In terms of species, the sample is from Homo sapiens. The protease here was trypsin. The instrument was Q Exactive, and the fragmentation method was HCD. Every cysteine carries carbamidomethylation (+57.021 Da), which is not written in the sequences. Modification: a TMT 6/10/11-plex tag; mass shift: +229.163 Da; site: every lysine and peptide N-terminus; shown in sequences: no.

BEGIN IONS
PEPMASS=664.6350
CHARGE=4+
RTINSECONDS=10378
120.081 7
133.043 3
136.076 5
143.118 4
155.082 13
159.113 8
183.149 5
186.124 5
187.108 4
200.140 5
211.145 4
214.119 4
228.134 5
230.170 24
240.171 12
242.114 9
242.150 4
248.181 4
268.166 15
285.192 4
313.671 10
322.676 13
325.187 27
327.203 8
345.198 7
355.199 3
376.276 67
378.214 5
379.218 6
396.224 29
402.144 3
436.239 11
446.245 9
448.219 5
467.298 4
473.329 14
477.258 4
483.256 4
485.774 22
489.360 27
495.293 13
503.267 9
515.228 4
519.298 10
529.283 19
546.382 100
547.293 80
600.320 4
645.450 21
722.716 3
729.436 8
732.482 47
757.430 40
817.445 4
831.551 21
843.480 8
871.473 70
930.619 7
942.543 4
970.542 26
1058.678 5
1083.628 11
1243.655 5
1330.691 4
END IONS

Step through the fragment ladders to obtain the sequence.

The precursor, m/z 664.6350 with charge state 4+, has neutral mass 2654.511 Da.

With water plus a proton (19.018) as the starting point, the y ladder from the C-terminus reads:
y1 376.276: +357.258 = K(+229.16)
y2 489.360: +113.084 = L/I
y3 546.382: +57.022 = G
y4 645.450: +99.068 = V
y5 732.482: +87.032 = S
y6 831.551: +99.069 = V
y7 930.619: +99.068 = V
y8 1058.678: +128.059 = Q
Step from the last y ion to MH+: 1596.84 = a stretch that the mass alone does not identify

Reading the b ions from the N-terminus, with a proton (1.007) as the start:
b1 345.198: +344.191 = D with the terminal +229.16
b2 446.245: +101.047 = T
b3 547.293: +101.048 = T
b5 757.430: +210.137 = a mass that would fit L/I + P
b6 871.473: +114.043 = N
b7 970.542: +99.069 = V
b8 1083.628: +113.086 = L/I
b9 1243.655: +160.027 = C(+57.02)
b10 1330.691: +87.036 = S

b 1330.691 plus y 1058.678 differs from the neutral mass plus two protons by 267.16 = a stretch that the mass alone does not identify

Putting the steps together: DTT[gap 210.137]NVLCS[gap 267.16]QVVSVGLK. This is not a full sequence. Any L could be I.

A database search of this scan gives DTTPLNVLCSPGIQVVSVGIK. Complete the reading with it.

- PL: calculated 210.137, observed 210.137
- PGI: calculated 267.158, observed 267.16
Peptide mass: 2654.508 Da (calculated).

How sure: very high
Fragment assignments: 133.043 immonium C(cam), 155.082 internal PG, 159.113 internal VS-CO, 183.149 internal PL-CO, 186.124 internal NV-CO, 187.108 internal VS, 200.140 internal LN-CO, 211.145 internal PL, 214.119 internal NV, 228.134 internal LN, 230.170 cleaved tag, 242.114 internal SPG, 242.150 internal IQ, 268.166 internal PGI, 325.187 internal PLN, 327.203 internal LNV, 345.198 b1, 355.199 internal SPGI, 376.276 y1, 396.224 internal PGIQ, 402.144 internal CSPG, 446.245 b2, 489.360 y2, 495.293 internal PGIQV, 519.298 a3, 529.283 b3-H2O, 546.382 y3, 547.293 b3, 645.450 y4, 729.436 a5, 732.482 y5, 757.430 b5, 831.551 y6, 843.480 a6, 871.473 b6, 930.619 y7, 942.543 a7, 970.542 b7, 1058.678 y8, 1083.628 b8, 1243.655 b9, 1330.691 b10